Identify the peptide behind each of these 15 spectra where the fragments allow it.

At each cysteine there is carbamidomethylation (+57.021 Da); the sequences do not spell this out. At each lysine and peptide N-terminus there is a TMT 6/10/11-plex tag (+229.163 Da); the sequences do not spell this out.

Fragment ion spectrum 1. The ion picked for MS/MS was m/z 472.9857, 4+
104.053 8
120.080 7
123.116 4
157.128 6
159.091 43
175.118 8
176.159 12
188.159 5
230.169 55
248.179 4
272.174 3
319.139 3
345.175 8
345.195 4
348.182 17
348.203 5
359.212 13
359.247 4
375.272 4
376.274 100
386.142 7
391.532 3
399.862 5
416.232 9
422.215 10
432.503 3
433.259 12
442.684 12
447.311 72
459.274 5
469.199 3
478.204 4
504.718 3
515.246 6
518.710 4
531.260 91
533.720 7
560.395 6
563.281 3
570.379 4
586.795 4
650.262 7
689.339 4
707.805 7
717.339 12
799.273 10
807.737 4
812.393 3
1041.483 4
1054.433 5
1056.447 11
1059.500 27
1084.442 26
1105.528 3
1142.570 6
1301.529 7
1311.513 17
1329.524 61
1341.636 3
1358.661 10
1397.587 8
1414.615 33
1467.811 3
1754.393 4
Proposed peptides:
1) EGDWISEMNLAK with a calcium ion in place of two protons (+37.947 Da) (unlocalised): 90%
Fragment assignments:
ion	m/z
Imm-M	104.053
Imm-W	159.091
cleaved tag	230.169
b1	359.212
y1-NH3	359.247
y1	376.274
b2	416.232
y2	447.311
b3	531.260
y3	560.395
y8^2	586.795
a4	689.339
b4	717.339
y7-H2O	1041.483
a7	1056.447
y7	1059.500
b7	1084.442
a9	1301.529
b9-H2O	1311.513
b9	1329.524
y9-NH3	1341.636
y9	1358.661

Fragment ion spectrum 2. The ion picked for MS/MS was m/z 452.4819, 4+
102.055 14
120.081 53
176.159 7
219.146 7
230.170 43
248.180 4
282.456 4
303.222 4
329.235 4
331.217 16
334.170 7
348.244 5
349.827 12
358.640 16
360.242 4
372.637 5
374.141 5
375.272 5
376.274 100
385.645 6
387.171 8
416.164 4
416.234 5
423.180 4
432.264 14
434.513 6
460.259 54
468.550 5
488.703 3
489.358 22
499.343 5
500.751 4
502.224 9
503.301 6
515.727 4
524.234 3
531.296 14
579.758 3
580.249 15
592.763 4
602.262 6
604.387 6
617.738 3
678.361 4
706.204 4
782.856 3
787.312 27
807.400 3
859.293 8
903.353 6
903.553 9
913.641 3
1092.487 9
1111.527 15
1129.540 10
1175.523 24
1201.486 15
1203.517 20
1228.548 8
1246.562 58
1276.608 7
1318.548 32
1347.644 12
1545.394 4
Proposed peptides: no peptide assigned

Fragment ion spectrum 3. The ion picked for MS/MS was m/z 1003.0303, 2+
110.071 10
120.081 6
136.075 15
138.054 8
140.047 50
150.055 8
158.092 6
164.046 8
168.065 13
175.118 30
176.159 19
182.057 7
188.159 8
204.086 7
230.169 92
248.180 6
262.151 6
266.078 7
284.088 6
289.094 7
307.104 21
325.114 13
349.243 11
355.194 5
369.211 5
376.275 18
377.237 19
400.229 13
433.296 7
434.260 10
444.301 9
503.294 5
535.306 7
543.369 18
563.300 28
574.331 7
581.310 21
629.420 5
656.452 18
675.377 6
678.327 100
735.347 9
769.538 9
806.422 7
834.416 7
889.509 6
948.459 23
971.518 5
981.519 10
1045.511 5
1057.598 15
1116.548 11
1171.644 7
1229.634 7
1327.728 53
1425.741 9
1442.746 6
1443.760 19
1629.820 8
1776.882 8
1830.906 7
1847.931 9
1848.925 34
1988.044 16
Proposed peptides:
1) FGEN(+0.98)GVNPALTTALQSR: 99%
Precursor error: -0.9 ppm; Cleavages seen: 15 of 16
Fragment assignments:
ion	m/z
Imm-F	120.081
y1-NH3	158.092
y1	175.118
cleaved tag	230.169
y2	262.151
a1	349.243
b1	377.237
b2	434.260
y4	503.294
a3	535.306
b3	563.300
y5	574.331
y6	675.377
b4	678.327
b5	735.347
a6	806.422
b6	834.416
y8	889.509
b7	948.459
b8	1045.511
y10	1057.598
b9	1116.548
y11	1171.644
b10	1229.634
y13	1327.728
y14-NH3	1425.741
y14	1442.746

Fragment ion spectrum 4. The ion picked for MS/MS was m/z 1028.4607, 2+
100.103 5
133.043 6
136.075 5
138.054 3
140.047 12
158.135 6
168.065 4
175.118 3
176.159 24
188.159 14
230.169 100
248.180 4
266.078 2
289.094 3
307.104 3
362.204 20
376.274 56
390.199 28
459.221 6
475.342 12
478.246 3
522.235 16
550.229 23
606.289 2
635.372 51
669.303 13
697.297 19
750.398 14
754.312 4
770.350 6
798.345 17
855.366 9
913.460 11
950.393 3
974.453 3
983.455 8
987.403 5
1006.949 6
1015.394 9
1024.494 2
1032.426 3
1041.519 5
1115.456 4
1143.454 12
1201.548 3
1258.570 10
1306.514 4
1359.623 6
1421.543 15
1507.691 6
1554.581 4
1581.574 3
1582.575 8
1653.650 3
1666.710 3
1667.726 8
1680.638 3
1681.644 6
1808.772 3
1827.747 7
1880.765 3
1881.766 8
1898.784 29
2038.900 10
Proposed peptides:
1) CCFTGCQYDCVK: 99%
Precursor error: -1.0 ppm; Cleavages seen: 11 of 11
Fragment assignments:
ion	m/z
Imm-C(cam)	133.043
Imm-Y	136.075
cleaved tag	230.169
int. CQ	289.094
a1	362.204
y1	376.274
b1	390.199
y2	475.342
a2	522.235
b2	550.229
y3	635.372
a3	669.303
b3	697.297
y4	750.398
a4	770.350
b4	798.345
b5	855.366
y5	913.460
a6	987.403
b6	1015.394
y6-NH3	1024.494
y6	1041.519
a7	1115.456
b7	1143.454
y7	1201.548
y8	1258.570
b8	1306.514
y9	1359.623
b9	1421.543
b10	1581.574
y11	1666.710
b11	1680.638

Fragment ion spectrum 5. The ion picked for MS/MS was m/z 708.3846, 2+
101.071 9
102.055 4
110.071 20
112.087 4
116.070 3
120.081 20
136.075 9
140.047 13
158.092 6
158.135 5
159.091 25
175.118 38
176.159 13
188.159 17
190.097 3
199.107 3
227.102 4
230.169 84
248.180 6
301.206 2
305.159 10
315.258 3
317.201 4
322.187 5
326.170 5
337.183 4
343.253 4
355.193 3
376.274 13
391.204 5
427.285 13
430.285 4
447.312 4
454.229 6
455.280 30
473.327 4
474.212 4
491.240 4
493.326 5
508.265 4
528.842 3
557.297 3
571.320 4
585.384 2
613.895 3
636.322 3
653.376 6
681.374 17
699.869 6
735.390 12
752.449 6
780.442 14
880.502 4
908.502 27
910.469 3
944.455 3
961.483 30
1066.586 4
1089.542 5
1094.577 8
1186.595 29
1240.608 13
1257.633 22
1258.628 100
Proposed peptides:
1) PQPEVQWFR: 99%
Precursor error: -1.0 ppm; Cleavages seen: 7 of 8
Fragment assignments:
ion	m/z
Imm-Q	101.071
Imm-E	102.055
Imm-R-NH3	112.087
Imm-F	120.081
y1-NH3	158.092
Imm-W	159.091
y1	175.118
cleaved tag	230.169
y2-NH3	305.159
y2	322.187
int. PEV	326.170
a2	427.285
int. QPEV	454.229
b2	455.280
y3-NH3	491.240
y3	508.265
y4	636.322
a4	653.376
b4	681.374
parent-NH3^2	699.869
y5	735.390
a5	752.449
b5	780.442
a6	880.502
b6	908.502
y7-NH3	944.455
y7	961.483
a7	1066.586
y8	1089.542
b7	1094.577

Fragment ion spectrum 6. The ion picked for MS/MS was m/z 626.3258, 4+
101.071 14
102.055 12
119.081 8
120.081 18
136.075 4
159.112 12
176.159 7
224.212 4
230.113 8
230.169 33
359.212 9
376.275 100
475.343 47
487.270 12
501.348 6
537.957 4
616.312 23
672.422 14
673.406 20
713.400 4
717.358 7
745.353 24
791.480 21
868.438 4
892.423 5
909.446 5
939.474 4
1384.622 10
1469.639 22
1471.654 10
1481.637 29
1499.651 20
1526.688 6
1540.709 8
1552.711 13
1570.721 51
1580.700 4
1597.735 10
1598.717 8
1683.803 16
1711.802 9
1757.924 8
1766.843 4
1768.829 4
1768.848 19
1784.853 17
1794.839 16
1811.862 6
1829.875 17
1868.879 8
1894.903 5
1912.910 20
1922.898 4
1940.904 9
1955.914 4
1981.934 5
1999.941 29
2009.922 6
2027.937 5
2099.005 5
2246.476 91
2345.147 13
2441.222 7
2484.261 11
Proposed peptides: not identified

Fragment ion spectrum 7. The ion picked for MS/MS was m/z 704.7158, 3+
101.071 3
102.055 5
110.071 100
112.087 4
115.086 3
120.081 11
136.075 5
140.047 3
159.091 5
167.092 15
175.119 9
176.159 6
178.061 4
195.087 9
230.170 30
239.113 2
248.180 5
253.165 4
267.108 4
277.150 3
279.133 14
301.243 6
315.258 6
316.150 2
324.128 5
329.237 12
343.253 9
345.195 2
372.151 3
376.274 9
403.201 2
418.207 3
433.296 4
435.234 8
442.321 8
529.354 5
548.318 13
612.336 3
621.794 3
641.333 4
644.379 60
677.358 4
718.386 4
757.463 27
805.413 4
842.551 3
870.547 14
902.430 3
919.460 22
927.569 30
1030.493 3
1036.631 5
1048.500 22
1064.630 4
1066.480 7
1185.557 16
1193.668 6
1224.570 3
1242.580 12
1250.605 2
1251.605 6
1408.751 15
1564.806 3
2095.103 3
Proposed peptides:
1) VLSDLLGHENQEIRPY: 99%
Precursor error: +2.0 ppm; Cleavages seen: 14 of 15
Fragment assignments:
ion	m/z
Imm-Q	101.071
Imm-E	102.055
Imm-H	110.071
Imm-R-NH3	112.087
Imm-Y	136.075
int. GH-CO	167.092
int. GH	195.087
cleaved tag	230.170
int. HE-CO	239.113
int. HE	267.108
y2	279.133
a1	301.243
int. LSD	316.150
int. GHE	324.128
b1	329.237
int. ENQ	372.151
y3-NH3	418.207
y3	435.234
b2	442.321
b3	529.354
y4	548.318
y10^2	621.794
b4	644.379
y5	677.358
b11^2	718.386
b5	757.463
y6	805.413
a6	842.551
b6	870.547
y7-NH3	902.430
y7	919.460
b7	927.569
y8-H2O	1030.493
a8	1036.631
y8	1048.500
b8	1064.630
y9	1185.557
b9	1193.668
y10-H2O	1224.570
y10	1242.580
b12	1564.806

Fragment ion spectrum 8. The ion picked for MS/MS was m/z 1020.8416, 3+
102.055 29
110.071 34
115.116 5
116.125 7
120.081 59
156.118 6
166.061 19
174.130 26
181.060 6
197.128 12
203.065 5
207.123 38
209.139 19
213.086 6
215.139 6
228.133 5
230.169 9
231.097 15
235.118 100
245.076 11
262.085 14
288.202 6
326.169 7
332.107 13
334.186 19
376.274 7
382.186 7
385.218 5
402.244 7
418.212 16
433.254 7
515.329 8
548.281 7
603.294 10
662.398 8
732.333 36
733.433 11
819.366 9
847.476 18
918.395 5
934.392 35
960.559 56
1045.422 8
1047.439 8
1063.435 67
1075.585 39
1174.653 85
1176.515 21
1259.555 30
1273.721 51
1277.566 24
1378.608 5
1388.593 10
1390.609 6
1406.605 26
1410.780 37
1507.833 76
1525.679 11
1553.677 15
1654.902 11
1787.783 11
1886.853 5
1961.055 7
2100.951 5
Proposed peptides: none found

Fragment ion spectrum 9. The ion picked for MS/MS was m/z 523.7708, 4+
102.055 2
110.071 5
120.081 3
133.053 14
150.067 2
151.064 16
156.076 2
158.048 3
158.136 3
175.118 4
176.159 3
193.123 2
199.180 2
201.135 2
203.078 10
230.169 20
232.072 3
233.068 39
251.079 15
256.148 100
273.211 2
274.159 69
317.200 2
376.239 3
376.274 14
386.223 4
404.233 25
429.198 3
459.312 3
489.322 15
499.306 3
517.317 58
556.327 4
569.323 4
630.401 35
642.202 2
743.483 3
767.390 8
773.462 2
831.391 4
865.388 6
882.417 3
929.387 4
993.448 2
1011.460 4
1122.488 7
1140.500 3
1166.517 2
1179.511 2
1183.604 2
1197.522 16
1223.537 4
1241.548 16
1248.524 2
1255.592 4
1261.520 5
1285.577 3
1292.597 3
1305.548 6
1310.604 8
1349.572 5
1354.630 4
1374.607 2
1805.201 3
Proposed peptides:
1) SSLLITEEDVTNM(+15.99)K plus a potassium ion in place of a proton (+37.956 Da), site not determined: 90%
Fragment assignments:
ion	m/z
Imm-E	102.055
cleaved tag	230.169
b1	317.200
a2	376.239
y1	376.274
b2-H2O	386.223
b2	404.233
y2-CH4SO	459.312
a3	489.322
b3-H2O	499.306
b3	517.317
b4	630.401
b5	743.483
y5-CH4SO	773.462
y8	1248.524
b9	1255.592
y9-CH4SO	1285.577
y9	1349.572

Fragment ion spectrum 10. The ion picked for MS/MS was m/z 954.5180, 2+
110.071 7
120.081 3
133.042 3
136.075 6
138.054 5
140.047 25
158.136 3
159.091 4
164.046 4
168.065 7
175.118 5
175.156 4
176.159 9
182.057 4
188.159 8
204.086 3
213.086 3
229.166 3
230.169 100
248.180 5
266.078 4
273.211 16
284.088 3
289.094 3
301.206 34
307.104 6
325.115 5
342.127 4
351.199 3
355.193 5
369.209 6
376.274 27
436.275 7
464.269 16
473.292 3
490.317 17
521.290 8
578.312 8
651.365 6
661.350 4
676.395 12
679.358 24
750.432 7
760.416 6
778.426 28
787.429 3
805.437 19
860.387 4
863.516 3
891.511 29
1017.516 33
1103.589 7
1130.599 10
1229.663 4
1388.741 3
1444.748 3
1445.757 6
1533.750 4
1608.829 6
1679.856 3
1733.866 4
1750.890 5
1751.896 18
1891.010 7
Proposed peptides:
1) AYGGTVLPDEWNK: 99%
Precursor error: +1.0 ppm; Cleavages seen: 11 of 12
Fragment assignments:
ion	m/z
Imm-Y	136.075
Imm-W	159.091
int. PD	213.086
cleaved tag	230.169
a1	273.211
b1	301.206
int. PDE	342.127
y1	376.274
a2	436.275
b2	464.269
y2-NH3	473.292
y2	490.317
b3	521.290
b4	578.312
a5	651.365
b5-H2O	661.350
y3	676.395
b5	679.358
a6	750.432
b6-H2O	760.416
b6	778.426
y4-H2O	787.429
y4	805.437
a7	863.516
b7	891.511
y6	1017.516
b9	1103.589
y7	1130.599
y8	1229.663
y11	1444.748

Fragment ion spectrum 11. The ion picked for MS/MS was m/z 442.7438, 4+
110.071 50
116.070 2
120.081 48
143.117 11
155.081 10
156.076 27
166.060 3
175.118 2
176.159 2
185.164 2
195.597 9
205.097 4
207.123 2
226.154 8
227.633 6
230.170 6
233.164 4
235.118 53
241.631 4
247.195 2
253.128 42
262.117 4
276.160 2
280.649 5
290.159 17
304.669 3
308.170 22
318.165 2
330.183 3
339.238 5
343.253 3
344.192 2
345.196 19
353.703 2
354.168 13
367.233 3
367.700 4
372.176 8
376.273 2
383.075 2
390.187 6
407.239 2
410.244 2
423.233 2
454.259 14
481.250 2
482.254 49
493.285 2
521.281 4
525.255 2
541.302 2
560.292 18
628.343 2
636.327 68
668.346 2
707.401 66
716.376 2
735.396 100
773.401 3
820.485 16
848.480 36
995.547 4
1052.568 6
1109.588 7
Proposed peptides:
1) DHPGVIFGGVGIHPH: 99%
Precursor error: +2.4 ppm; Cleavages seen: 13 of 14
Fragment assignments:
ion	m/z
Imm-H	110.071
Imm-F	120.081
int. PG	155.081
y1	156.076
y3^2	195.597
int. FG	205.097
cleaved tag	230.170
y2-H2O	235.118
b2^2	241.631
y2	253.128
int. FGG	262.117
y5^2	280.649
b3^2	290.159
int. GIH	308.170
y6^2	330.183
b1	345.196
int. PGVI	367.233
y3-H2O	372.176
y3	390.187
int. VGIH	407.239
a2	454.259
b2	482.254
y5	560.292
b4	636.327
a5	707.401
y7	716.376
b5	735.396
y8	773.401
a6	820.485
b6	848.480
b7	995.547
b8	1052.568
b9	1109.588

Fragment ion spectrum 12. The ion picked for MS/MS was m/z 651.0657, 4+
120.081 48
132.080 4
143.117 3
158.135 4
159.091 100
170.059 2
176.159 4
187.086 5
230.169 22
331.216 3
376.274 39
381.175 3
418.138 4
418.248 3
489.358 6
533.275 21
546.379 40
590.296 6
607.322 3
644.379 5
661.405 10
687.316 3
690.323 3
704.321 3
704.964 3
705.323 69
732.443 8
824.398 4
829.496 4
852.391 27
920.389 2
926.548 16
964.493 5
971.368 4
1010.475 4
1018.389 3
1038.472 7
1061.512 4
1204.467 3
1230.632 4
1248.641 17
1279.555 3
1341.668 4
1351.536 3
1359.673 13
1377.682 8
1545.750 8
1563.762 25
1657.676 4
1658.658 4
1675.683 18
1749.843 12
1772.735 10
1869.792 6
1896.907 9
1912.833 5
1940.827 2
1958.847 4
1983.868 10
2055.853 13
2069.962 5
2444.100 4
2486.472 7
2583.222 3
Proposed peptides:
1) TSDGDFWWEGLNPPADGIK with a potassium ion in place of a proton (+37.956 Da); the site is not settled: 90%
Fragment assignments:
ion	m/z
Imm-F	120.081
Imm-W	159.091
cleaved tag	230.169
b1	331.216
y1	376.274
int. PPAD	381.175
b2	418.248
y2	489.358
b3	533.275
y3	546.379
b4	590.296
y4-NH3	644.379
y4	661.405
b5-H2O	687.316
b5	705.323
y5	732.443
a6	824.398
y6	829.496
b6	852.391
y7	926.548
a7	1010.475
b7	1038.472
y11-H2O	1359.673
y11	1377.682
y12-H2O	1545.750
y12	1563.762
b12-H2O	1657.676
b12-NH3	1658.658
b12	1675.683
y13	1749.843
b13	1772.735
b14	1869.792
y14	1896.907
a15	1912.833
b15	1940.827
b16	2055.853

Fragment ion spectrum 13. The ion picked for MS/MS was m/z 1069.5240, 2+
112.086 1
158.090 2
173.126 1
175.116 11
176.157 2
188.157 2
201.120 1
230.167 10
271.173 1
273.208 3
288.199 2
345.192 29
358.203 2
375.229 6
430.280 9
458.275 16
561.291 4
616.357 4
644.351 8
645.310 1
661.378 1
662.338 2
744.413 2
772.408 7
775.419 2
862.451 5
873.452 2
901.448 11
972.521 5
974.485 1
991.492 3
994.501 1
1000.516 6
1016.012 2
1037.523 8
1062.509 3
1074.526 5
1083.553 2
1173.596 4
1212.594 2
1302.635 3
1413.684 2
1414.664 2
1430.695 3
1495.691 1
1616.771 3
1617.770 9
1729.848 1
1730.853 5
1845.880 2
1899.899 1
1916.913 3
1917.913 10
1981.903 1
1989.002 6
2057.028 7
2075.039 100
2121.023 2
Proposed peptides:
1) DIWQEDMESLTGESLR: 75%
2) other: 25%
Fragment assignments:
ion	m/z
Imm-R-NH3	112.086
y1-NH3	158.090
y1	175.116
cleaved tag	230.167
y2-NH3	271.173
y2	288.199
b1	345.192
y3-NH3	358.203
y3	375.229
a2	430.280
b2	458.275
y5	561.291
a3	616.357
b3	644.351
y6-NH3	645.310
y6	662.338
a4	744.413
b4	772.408
y7	775.419
y8	862.451
a5	873.452
b5	901.448
y9	991.492

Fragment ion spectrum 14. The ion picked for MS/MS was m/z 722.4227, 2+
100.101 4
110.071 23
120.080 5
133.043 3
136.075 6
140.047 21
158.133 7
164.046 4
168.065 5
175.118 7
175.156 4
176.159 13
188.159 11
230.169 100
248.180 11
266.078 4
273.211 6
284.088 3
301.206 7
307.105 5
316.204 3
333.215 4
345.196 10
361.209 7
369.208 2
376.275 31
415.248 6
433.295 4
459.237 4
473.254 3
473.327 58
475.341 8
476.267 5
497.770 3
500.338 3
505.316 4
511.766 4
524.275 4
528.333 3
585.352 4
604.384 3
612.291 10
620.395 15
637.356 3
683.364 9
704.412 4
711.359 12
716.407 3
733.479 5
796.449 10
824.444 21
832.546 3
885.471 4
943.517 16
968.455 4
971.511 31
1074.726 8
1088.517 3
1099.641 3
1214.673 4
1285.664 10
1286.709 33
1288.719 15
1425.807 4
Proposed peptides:
1) DNH(+15.99)VIFPK: 90%
Precursor error: +1.5 ppm; Cleavages seen: 7 of 7
Fragment assignments:
ion	m/z
Imm-H	110.071
Imm-F	120.080
cleaved tag	230.169
b1	345.196
y1	376.275
b2	459.237
y2	473.327
b3	612.291
y3	620.395
a4	683.364
b4	711.359
y4	733.479
a5	796.449
b5	824.444
y5	832.546
a6	943.517
b6	971.511
y7	1099.641

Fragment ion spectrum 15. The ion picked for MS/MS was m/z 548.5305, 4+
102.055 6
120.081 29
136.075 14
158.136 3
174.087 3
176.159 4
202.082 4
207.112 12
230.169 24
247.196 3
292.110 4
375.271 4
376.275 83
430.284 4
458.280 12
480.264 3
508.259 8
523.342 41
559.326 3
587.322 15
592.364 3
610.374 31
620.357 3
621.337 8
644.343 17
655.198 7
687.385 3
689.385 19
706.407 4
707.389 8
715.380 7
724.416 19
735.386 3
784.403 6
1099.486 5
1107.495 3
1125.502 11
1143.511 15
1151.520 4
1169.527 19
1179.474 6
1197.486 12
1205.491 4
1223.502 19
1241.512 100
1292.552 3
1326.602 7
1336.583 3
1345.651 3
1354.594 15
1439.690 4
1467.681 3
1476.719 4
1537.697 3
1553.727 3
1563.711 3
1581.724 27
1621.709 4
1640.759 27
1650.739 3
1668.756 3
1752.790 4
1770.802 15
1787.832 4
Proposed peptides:
1) DLEGASNTADLLNSFK and a calcium ion in place of two protons (+37.947 Da), position not fixed by the fragments: 90%
Fragment assignments:
ion	m/z
Imm-E	102.055
Imm-F	120.081
int. SN-CO	174.087
int. SN	202.082
cleaved tag	230.169
y1	376.275
a2	430.284
b2	458.280
y2	523.342
a3	559.326
b3	587.322
y3-H2O	592.364
y3	610.374
b4	644.343
a5	687.385
y4-H2O	706.407
y4-NH3	707.389
b5	715.380
y4	724.416
b6-H2O	784.403
b10-H2O	1223.502
b10	1241.512
a11	1326.602
b11-H2O	1336.583
b11	1354.594
a12	1439.690
b12	1467.681
y11	1476.719
a13	1553.727
b13-H2O	1563.711
b13	1581.724
a14	1640.759
b14-H2O	1650.739
b14	1668.756

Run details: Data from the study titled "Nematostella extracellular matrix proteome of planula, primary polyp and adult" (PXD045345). Sample origin: Nematostella vectensis. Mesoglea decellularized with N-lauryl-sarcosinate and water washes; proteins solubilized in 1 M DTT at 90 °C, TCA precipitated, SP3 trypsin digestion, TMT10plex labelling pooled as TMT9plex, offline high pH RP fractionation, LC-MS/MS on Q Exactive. Protease used: trypsin. Instrument | Q Exactive.